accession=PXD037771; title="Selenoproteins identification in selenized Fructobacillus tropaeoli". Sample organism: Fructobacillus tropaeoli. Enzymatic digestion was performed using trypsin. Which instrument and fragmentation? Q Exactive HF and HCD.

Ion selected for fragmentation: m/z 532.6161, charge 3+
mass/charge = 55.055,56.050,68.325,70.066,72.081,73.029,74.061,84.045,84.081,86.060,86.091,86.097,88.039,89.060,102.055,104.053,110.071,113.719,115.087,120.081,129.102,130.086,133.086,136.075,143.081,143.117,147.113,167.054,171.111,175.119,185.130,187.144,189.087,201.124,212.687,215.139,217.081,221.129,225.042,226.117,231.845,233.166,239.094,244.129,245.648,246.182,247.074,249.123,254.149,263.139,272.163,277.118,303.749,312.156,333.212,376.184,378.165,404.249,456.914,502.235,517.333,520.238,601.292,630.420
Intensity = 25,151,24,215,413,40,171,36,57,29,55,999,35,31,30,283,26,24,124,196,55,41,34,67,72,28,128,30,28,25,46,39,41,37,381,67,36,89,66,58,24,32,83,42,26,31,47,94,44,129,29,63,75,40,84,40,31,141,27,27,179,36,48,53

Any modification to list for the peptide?
No, nothing to report.

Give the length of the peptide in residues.
Its length is 15 residues.

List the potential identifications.
1. AATFEVMDTILASVK	0.99

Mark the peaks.
m/z 72.08: immonium V
m/z 74.06: y1 2+
m/z 84.05: immonium E-H2O
m/z 84.08: immonium K-NH3
m/z 86.10: immonium L/I
m/z 88.04: immonium D
m/z 102.06: immonium E
m/z 104.05: immonium M
m/z 115.09: a2
m/z 120.08: immonium F
m/z 129.10: y1-H2O
m/z 130.09: y1-NH3
m/z 143.08: b2
m/z 147.11: y1
m/z 185.13: internal LA
m/z 187.14: internal TI-CO
m/z 189.09: internal DT-CO
m/z 215.14: internal TI
m/z 217.08: internal DT
m/z 221.13: internal TF-CO
m/z 226.12: b3-H2O
m/z 244.13: b3
m/z 246.18: y2
m/z 247.07: internal MD
m/z 249.12: internal TF
m/z 254.15: internal LAS-H2O
m/z 272.16: internal LAS
m/z 277.12: internal FE
m/z 333.21: y3
m/z 376.18: internal FEV
m/z 378.17: internal TFE
m/z 404.25: y4
m/z 502.24: b5-H2O
m/z 517.33: y5
m/z 520.24: b5
m/z 601.29: b6-H2O
m/z 630.42: y6